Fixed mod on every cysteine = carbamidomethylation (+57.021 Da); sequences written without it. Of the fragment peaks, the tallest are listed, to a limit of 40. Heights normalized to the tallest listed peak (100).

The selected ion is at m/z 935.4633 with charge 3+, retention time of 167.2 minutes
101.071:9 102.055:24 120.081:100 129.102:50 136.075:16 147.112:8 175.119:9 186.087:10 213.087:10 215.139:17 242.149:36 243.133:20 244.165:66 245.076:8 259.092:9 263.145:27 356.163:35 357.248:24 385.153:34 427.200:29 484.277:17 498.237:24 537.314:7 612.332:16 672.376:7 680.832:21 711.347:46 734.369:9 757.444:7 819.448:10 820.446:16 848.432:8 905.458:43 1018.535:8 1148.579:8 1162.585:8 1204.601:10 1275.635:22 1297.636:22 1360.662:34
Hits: {"(-17.03)-QMIAANVLSKEEFPDFDEETGILPK": 0.90}
Modified residues: cyclisation to pyroglutamate on the N-terminus
Theoretical neutral mass: 2803.3626 Da
Error: +1.9 ppm
Bond coverage: 11 of 24
Protein match: ATP-dependent RNA helicase DHX8 (DHX8, Q14562)
Position in protein: 404-428
Species: Homo sapiens
Residues the ladder does not order: Q1-I3, N6-V7, L8-E12, P14-D15, F16-E18, E19-I22
Explained peaks:
101.071 9 imm Q
102.055 24 imm E
120.081 100 imm F
129.102 50 y1-H2O
136.075 16 unassigned
147.112 8 y1
175.119 9 unassigned
186.087 10 internal AN
213.087 10 internal PD
215.139 17 unassigned
242.149 36 unassigned
243.133 20 unassigned
244.165 66 y2
245.076 8 internal DE
259.092 9 internal EE
263.145 27 unassigned
356.163 35 b3
357.248 24 y3
385.153 34 unassigned
427.200 29 b4
484.277 17 unassigned
498.237 24 b5
537.314 7 unassigned
612.332 16 unassigned
672.376 7 unassigned
680.832 21 y12^2
711.347 46 b7
734.369 9 unassigned
757.444 7 y7
819.448 10 unassigned
820.446 16 unassigned
848.432 8 unassigned
905.458 43 unassigned
1018.535 8 unassigned
1148.579 8 y10
1162.585 8 unassigned
1204.601 10 unassigned
1275.635 22 unassigned
1297.636 22 b12
1360.662 34 y12

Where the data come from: The sample was prepared from Homo sapiens. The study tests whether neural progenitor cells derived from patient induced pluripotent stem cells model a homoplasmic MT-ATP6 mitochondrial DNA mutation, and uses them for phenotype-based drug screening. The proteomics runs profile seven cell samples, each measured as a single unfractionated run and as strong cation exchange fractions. Recorded for this sample: method: strong cation exchange fractionation; extract: strong cation exchange peptide fraction; fraction: SCX fraction 5. Protease for the digest: trypsin. Fragmentation type: HCD.